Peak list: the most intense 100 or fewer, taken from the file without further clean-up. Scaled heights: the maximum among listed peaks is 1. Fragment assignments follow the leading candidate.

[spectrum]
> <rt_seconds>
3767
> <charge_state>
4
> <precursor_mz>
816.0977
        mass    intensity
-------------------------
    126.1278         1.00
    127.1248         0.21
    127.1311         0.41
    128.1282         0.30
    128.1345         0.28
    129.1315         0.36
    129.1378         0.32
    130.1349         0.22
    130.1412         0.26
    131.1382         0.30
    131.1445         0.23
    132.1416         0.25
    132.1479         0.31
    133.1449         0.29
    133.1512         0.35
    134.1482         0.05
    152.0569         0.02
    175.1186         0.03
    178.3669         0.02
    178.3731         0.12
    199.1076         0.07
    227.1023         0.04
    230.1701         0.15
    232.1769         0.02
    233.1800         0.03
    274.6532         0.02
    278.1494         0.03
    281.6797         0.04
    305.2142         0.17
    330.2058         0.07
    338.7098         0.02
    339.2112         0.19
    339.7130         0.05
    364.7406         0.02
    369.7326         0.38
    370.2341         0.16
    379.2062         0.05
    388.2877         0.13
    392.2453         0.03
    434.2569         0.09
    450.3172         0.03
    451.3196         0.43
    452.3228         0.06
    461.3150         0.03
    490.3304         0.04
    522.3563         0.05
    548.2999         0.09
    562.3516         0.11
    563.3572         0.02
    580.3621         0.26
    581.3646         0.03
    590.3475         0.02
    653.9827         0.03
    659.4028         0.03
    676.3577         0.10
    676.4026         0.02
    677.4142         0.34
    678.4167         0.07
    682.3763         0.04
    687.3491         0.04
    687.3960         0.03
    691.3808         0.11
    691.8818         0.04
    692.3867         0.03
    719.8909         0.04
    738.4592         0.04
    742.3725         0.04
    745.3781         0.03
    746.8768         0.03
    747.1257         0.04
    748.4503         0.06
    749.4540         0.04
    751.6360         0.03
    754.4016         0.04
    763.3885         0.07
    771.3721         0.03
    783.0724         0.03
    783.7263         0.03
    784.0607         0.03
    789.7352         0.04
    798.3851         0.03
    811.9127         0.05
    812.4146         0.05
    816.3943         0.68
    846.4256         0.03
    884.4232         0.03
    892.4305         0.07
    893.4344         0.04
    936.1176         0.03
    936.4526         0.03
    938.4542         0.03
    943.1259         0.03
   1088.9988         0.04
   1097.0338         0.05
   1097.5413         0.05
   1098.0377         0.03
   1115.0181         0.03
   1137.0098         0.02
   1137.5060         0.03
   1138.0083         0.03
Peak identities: reporter ion 126.1278, reporter ion 127.1248, reporter ion 127.1311, reporter ion 128.1282, reporter ion 128.1345, reporter ion 129.1315, reporter ion 129.1378, reporter ion 130.1349, reporter ion 130.1412, reporter ion 131.1382, reporter ion 131.1445, reporter ion 132.1416, reporter ion 132.1479, reporter ion 133.1449, reporter ion 133.1512, reporter ion 134.1482, internal-PE-CO 199.1076, internal-PE 227.1023, y2-H2O++ 281.6797, whole tag 305.2142, y3-H2O++ 330.2058, y3++ 339.2112, y3++ isotope 339.7130, b1 434.2569, y1 451.3196, y1 isotope 452.3228, internal-GK[TMTpro] 490.3304, b2 548.2999, y2-H2O 562.3516, y2-H2O isotope 563.3572, y2 580.3621, y2 isotope 581.3646, y3-H2O 659.4028, b3 676.3577, y3 677.4142, y3 isotope 678.4167, b7-H2O++ 682.3763, b7++ 691.3808, b7++ isotope 691.8818, b7++ 2nd isotope 692.3867, b8++ 719.8909, b4-H2O 745.3781, b9-H3PO4++ 754.4016, b4 763.3885, b10-H3PO4++ 811.9127, b10-H3PO4++ isotope 812.4146, b5 892.4305, b5 isotope 893.4344
Candidate sequences:
- [TMTpro]-ENQSEGK[TMTpro]GS[Phospho]DS[Phospho]DS[Phospho]EGDNPEK[TMTpro]: confident
Modified residues: a TMTpro tag on the N-terminus, a TMTpro tag on K7, phosphorylation on S9, phosphorylation on S11, phosphorylation on S13 and a TMTpro tag on K20 | Molecular formula: C104[13C]21H203N28[15N]6O60P3 | Calculated monoisotopic mass: 3260.3618 Da | Share of listed intensity explained: 72% | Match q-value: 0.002 | Neutral mass: 3260.362 Da | Stretches of unproven order: G6-K7, S9-N17

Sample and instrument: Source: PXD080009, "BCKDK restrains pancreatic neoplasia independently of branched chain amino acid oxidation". Material from Mus musculus was analysed. The sample: material: pancreas tissue; extract: phosphopeptide enrichment (Fe-NTA). The proteins underwent trypsin digestion. Precursors were fragmented using HCD; instrument: Orbitrap Fusion Lumos.